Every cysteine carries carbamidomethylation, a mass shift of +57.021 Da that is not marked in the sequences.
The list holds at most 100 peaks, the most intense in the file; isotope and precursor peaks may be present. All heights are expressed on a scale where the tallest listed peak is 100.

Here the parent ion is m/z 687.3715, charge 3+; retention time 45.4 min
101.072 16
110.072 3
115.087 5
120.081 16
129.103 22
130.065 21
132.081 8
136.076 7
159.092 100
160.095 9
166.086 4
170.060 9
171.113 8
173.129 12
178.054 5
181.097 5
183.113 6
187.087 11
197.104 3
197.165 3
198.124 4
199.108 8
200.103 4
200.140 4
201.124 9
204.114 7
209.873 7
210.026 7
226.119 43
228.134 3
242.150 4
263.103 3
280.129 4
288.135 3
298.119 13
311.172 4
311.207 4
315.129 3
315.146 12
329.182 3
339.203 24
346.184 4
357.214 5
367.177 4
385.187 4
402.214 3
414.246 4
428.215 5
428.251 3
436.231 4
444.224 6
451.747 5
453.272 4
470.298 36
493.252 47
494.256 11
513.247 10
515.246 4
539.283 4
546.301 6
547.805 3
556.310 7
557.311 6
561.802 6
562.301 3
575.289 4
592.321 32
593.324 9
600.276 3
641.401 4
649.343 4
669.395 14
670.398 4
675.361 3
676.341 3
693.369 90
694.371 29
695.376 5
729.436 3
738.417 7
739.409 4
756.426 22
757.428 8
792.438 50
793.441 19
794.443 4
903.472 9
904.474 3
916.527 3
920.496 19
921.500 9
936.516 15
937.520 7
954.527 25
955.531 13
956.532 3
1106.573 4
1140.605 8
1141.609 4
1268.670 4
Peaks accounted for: Imm-W 159.09 | y6 693.37 | y7 792.44 | y4 493.25 | y5 592.32 | y6 iso1 694.37 | b9 954.53 | b3-H2O 339.20 | b7 756.43 | y8 920.50 | y7 iso1 793.44 | Imm-Q 101.07 | Imm-F 120.08 | b9-H2O 936.52 | b6 669.40 | b9 iso1 955.53 | internal-WQ 315.15 | internal-LS-CO 173.13 | y4 iso1 494.26 | internal-PTWQ 513.25 | internal-LS 201.12 | y5 iso1 593.32 | Imm-W iso1 160.10 | y8-NH3 903.47 | y8 iso1 921.50 | internal-PT-CO 171.11 | b10 1140.61 | internal-PT 199.11 | b7 iso1 757.43 | b9-H2O iso1 937.52 | b7-H2O 738.42 | b5 556.31 | internal-LS-H2O 183.11 | b10-H2O^2 561.80 | internal-PT-H2O 181.10 | b3 357.21 | y8-H2O^2 451.75 | y6 iso2 695.38 | internal-LDAQ 428.22 | b6 iso1 670.40 | b10 iso1 1141.61 | y5-NH3 575.29 | internal-QV-CO 200.14 | y3 436.23 | b11 1268.67 | internal-PTW 385.19 | y1 166.09 | y7 iso2 794.44 | y9 1106.57 | internal-PTW-H2O 367.18 | internal-AQ 200.10 | internal-TVGR 414.25 | y2 280.13 | b5-NH3 539.28 | a6 641.40 | internal-QLS-H2O 311.17 | internal-QL 242.15 | b9 iso2 956.53 | internal-QV 228.13 | b4 428.25 | y6-NH3 676.34 | y8-NH3 iso1 904.47 | internal-DAQ 315.13 | y2-NH3 263.10 | b10-H2O^2 iso1 562.30 | internal-TW 288.14 | y6-H2O 675.36 | internal-QLS 329.18
Rank 1: KLDAQLSPTWQVTVGRNF
Probability: 99%
Also possible: n/a
PTMs: none; Chemical formula: C93H146N26O27; Calculated mass: 2059.0851 Da; Bond coverage: 14 of 17; Specificity: one end was not made by the enzyme

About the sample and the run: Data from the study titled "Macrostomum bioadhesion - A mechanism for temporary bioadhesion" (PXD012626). The sample was sourced from Macrostomum lignano. Digested with Lys-N. Which instrument and fragmentation? Q Exactive and HCD.